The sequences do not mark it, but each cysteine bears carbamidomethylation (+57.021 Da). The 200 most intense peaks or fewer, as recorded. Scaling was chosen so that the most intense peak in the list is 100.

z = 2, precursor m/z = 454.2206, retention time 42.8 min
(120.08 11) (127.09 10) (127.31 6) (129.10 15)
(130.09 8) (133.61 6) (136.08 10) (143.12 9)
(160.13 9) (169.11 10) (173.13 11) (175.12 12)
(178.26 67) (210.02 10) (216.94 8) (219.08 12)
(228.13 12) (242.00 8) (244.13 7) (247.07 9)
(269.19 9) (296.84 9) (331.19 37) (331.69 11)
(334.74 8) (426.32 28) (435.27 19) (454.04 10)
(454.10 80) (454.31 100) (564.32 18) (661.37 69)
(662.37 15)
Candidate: MDPEFIR
Estimated confidence: 90%
Modified residues: none; Formula: C40H62N10O12S; Calculated mass: 906.4269 Da; Error: -0.3 ppm; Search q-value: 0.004; Organism: Mus musculus; Order not fixed by the main ion series: M1-D2, F5-I6
Marked peaks: 120.08 is F immonium, 175.12 is y(1), 219.08 is a(2), 247.07 is b(2), 331.19 is y(5)++, 331.69 is y(5)++ 13C, 435.27 is y(3), 564.32 is y(4), 661.37 is y(5), 662.37 is y(5) 13C

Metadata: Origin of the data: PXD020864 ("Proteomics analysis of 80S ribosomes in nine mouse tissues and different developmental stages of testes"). The sample originates from Mus musculus. The study profiles the protein composition of 80S monosomes purified from nine adult mouse tissues to look for tissue-specific ribosome heterogeneity. It also profiles testes at 1, 2, 3 and 4 weeks after birth to follow ribosome composition during testis development. Protease used: trypsin. Data were collected with HCD fragmentation on Orbitrap Fusion Lumos.